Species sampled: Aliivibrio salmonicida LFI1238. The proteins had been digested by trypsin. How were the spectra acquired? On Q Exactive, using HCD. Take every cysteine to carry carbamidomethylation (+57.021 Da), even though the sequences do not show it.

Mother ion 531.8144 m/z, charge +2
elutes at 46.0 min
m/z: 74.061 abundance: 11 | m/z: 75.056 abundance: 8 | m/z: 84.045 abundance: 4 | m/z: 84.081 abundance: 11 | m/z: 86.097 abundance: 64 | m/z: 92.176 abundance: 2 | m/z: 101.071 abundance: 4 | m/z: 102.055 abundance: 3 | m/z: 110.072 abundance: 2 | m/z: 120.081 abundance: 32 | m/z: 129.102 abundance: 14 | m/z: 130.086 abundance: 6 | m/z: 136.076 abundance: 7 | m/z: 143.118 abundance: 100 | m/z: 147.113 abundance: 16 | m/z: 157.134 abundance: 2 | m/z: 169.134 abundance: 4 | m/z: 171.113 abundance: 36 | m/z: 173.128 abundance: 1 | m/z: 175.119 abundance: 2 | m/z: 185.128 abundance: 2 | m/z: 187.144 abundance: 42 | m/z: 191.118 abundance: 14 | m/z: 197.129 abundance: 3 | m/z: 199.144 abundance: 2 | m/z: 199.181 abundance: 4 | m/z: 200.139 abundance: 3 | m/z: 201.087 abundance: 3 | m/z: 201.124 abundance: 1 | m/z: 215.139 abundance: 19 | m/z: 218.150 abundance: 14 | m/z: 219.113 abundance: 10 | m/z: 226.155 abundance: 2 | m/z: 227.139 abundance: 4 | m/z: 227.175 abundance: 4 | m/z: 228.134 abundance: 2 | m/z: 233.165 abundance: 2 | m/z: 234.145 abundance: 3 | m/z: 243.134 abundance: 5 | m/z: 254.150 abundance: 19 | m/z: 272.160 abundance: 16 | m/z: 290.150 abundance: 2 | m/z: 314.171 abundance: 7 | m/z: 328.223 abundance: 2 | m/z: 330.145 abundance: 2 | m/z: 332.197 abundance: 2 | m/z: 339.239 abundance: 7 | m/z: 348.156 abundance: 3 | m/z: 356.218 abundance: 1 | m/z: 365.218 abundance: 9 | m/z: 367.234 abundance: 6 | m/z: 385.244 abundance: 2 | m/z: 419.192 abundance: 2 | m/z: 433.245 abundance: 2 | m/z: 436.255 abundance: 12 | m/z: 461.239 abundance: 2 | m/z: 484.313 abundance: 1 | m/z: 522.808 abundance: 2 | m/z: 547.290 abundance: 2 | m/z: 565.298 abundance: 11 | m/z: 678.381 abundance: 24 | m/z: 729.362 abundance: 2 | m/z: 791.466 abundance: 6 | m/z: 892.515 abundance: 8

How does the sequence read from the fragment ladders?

Precursor: m/z 531.8144; charge: 2+; neutral mass: 1061.614 Da.

y ladder from the C-terminus, baseline water + proton = 19.018:
y1 147.113: +128.095 = K
y2 218.150: +71.037 = A
y3 365.218: +147.068 = F
y4 436.255: +71.037 = A
y5 565.298: +129.043 = E
y6 678.381: +113.083 = L/I
y7 791.466: +113.085 = L/I
y8 892.515: +101.049 = T
Last y ion to whole peptide (MH+): 170.11 = tentatively A + V, or G + L/I, order unknown

The b series goes from the N-terminus, and its starting value is a proton (1.007):
b2 171.113: +170.106 = tentatively A + V, or G + L/I, order unknown
b3 272.160: +101.047 = T
b4 385.244: +113.084 = L/I

Result: {170.106}TLLEAFAK, incomplete where a mass is shown. L = Leu or Ile.

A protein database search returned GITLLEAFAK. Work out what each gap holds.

- GI: calculated 170.106, observed 170.106
The whole peptide comes to 1061.612 Da, against 1061.614 measured.

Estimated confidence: 99%
Ion assignments: y1 147.113, y2 218.150, y3 365.218, y4 436.255, y5 565.298, y6 678.381, y7 791.466, y8 892.515, b2 171.113, b3 272.160, b4 385.244, y1-H2O 129.102, y1-NH3 130.086, y2-H2O 200.139, y2-NH3 201.124, y5-H2O 547.290, b3-H2O 254.150, b4-H2O 367.234, a2 143.118, parent-H2O²⁺ 522.808, internal IT-CO 187.144, internal AF-CO 191.118, internal IT-H2O 197.129, internal LL-CO 199.181, internal EA 201.087, internal IT 215.139, internal AF 219.113, internal LL 227.175, internal LE 243.134, internal AFA 290.150, internal LEA 314.171, internal ITL 328.223, internal EAF-H2O 330.145, internal EAF 348.156, internal LLE 356.218, internal EAFA 419.192, internal LEAF 461.239, imm(T) 74.061, imm(E-H2O) 84.045, imm(K-NH3) 84.081, imm(L/I) 86.097, imm(E) 102.055, imm(F) 120.081